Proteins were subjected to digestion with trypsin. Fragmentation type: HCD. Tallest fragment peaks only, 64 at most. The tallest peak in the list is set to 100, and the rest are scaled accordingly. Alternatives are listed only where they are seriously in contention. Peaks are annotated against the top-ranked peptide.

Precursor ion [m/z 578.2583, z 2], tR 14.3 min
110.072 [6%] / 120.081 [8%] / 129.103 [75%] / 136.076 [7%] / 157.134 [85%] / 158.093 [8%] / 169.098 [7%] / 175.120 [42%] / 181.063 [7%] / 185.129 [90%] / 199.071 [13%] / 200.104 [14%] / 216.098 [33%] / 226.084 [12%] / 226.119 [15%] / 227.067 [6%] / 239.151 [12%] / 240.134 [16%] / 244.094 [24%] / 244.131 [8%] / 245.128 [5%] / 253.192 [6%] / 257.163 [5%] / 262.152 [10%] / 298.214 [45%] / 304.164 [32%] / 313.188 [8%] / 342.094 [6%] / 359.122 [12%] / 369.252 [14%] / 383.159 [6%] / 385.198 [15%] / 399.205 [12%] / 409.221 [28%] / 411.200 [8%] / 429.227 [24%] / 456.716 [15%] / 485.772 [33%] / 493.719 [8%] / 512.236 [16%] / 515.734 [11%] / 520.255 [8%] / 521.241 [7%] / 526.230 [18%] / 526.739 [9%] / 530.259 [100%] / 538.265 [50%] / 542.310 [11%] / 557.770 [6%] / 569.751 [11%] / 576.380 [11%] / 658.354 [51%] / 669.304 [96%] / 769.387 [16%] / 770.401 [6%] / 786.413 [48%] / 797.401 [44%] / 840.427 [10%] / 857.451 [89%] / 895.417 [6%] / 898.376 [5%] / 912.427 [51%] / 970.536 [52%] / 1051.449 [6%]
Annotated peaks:
| m/z | ion |
|---|---|
| 175.120 | y1 +R |
| 262.152 | y2 +S |
| 409.221 | y3 +F |
| 538.265 | y4 +E |
| 669.304 | y5 +M |
| 797.401 | y6 +K |
| 399.205 | y6(2+) |
| 912.427 | y7 +D |
| 456.716 | y7(2+) |
| 521.241 | y8(2+) +E |
| 244.094 | b2 +NE |
| 359.122 | b3 +D |
| 158.093 | y1-17 |
| 245.128 | y2-17 |
| 520.255 | y4-18 |
| 512.236 | y8-18(2+) |
| 226.084 | b2-18 |
| 227.067 | b2-17 |
| 342.094 | b3-17 |
| 216.098 | a2 |
| 569.751 | precursor-17(2+) |
| 120.081 | immonium F |
ID: NEDKMEFSR [99%]
Formula: C47H74N14O18S
Intensity explained: 33%
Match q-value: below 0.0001
Observed mass: 1154.502 Da
Order not shown by the fragments: none
Likely also present: ALLAQKPEER [z=2] - b2 185.129, b3 298.214, y2 304.164, b4 369.252, y4 530.259, y5 658.354, y6 786.413, y7 857.451, y8 970.536